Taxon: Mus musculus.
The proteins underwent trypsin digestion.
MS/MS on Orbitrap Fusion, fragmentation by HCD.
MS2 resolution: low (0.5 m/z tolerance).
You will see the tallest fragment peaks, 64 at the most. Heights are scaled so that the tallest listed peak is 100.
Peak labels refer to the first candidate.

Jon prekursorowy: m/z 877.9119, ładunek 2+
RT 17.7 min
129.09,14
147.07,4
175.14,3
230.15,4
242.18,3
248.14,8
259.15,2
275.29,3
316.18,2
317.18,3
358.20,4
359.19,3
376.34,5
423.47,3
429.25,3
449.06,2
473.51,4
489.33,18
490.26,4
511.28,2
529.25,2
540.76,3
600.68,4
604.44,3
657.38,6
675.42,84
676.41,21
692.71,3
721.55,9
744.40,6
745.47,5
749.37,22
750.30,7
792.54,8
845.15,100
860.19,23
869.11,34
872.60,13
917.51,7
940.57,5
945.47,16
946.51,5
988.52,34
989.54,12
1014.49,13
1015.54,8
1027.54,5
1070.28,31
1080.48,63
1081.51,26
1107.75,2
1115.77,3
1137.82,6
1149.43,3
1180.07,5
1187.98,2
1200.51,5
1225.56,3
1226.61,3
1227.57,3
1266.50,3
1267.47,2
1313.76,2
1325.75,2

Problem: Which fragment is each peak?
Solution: y6 = 675.42; b8 = 1080.48; prec-H2O²⁺ = 869.11; y9-H2O = 988.52; b8+i = 1081.51; b5 = 749.37; y6+i = 676.41; y4 = 489.33; b7 = 945.47; a1 or y1-H2O = 129.09; y9-H2O+i = 989.54; y2 = 248.14; b5+i = 750.30; a7 = 917.51; y6-H2O = 657.38; b7+i = 946.51; y3 = 376.34; y3-H2O = 358.20; y2-H2O = 230.15; y4+i = 490.26; y1 = 147.07; y5 = 604.44; b10 = 1266.50; b10+i = 1267.47

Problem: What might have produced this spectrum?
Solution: {"RYEYHPVC(diox)ADLQTK": 0.90}

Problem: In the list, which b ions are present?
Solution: b5, b7, b8 and b10.

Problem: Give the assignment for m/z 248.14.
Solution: The ion y2 accounts for m/z 248.14: the last 2 residues (TK), charge 1+.